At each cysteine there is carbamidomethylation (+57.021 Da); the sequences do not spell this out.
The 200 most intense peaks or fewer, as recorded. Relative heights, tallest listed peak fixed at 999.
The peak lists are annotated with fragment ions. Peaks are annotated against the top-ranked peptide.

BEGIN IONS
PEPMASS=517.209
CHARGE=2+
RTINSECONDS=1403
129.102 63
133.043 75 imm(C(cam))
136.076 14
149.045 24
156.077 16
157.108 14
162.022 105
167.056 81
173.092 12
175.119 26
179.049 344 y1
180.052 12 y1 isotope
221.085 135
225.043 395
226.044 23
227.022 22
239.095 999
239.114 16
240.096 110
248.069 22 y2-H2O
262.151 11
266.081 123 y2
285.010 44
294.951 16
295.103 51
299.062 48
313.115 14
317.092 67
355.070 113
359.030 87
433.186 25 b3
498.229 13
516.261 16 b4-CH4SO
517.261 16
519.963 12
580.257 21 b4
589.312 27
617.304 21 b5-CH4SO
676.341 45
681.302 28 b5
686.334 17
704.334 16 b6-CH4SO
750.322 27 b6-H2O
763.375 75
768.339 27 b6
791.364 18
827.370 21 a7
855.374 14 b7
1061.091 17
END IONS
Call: RM[Oxidation]EFTSSC (confidence 99%)
Formula: C40H64N12O16S2
Monoisotopic mass: 1032.4005 Da
Cleavages seen: 5 of 7
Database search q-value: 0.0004
Protein: Beta-crystallin A3 (CRYBA1, P05813)
Protein's organism: Homo sapiens
Precursor neutral mass: 1032.403 Da
Peptide ends: one end was not made by the enzyme

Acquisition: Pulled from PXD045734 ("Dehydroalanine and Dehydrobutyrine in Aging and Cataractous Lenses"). Sample source (organism): Homo sapiens. Peptides were produced with trypsin as the protease. Note that the data were acquired on Q Exactive with HCD fragmentation.